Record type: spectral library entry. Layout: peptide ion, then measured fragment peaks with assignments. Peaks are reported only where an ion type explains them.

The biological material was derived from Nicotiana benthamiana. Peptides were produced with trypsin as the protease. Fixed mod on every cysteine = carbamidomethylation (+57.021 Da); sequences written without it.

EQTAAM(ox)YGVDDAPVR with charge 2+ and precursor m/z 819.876
• 341.140, 46 <b3-H2O>
• 412.175, 18 <b4-H2O>
• 442.279, 20 <y4>
• 483.224, 49 <b5-H2O>
• 501.233, 27 <b5>
• 557.309, 14 <y5>
• 630.256, 23 <b6-H2O>
• 648.266, 26 <b6>
• 672.331, 40 <y6>
• 691.325, 19 <y13²⁺>
• 811.394, 10 <y8-NH3>
• 828.424, 100 <y8>
• 850.346, 13 <b8-H2O>
• 991.482, 57 <y9>
• 1138.499, 12 <y10>
• 1145.554, 20 <y11-CH4SO>
• 1209.554, 11 <y11>
ID confidence: 0.99

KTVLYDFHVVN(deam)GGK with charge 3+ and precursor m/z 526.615
• 356.187, 8 <y7²⁺>
• 376.177, 5 <y4>
• 574.321, 8 <y6>
• 674.846, 4 <y12²⁺>
• 711.381, 6 <y7>
• 720.396, 8 <b6>
• 973.478, 4 <y9>
• 1136.528, 7 <y10>
• 1249.634, 10 <y11>
• 1577.828, 100 <prec>
ID confidence: 0.90

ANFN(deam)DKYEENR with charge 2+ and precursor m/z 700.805
• 547.247, 2 <y4>
• 656.773, 1 <y10-NH3²⁺>
• 710.313, 6 <y5>
• 838.405, 4 <y6>
• 953.433, 7 <y7>
• 1068.465, 3 <y8>
• 1215.527, 9 <y9>
• 1400.611, 100 <prec>
ID confidence: 0.99

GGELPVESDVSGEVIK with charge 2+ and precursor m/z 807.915
• 244.089, 9 <b3>
• 357.179, 8 <b4>
• 454.228, 8 <b5>
• 528.227, 3 <int. PVESD>
• 553.300, 6 <b6>
• 632.362, 2 <y6>
• 686.372, 13 <y13²⁺>
• 731.438, 3 <y7>
• 846.460, 5 <y8>
• 933.488, 21 <y9>
• 1062.524, 10 <y10>
• 1161.594, 3 <y11>
• 1162.599, 4 <y11 iso1>
• 1258.648, 100 <y12>
ID confidence: 0.99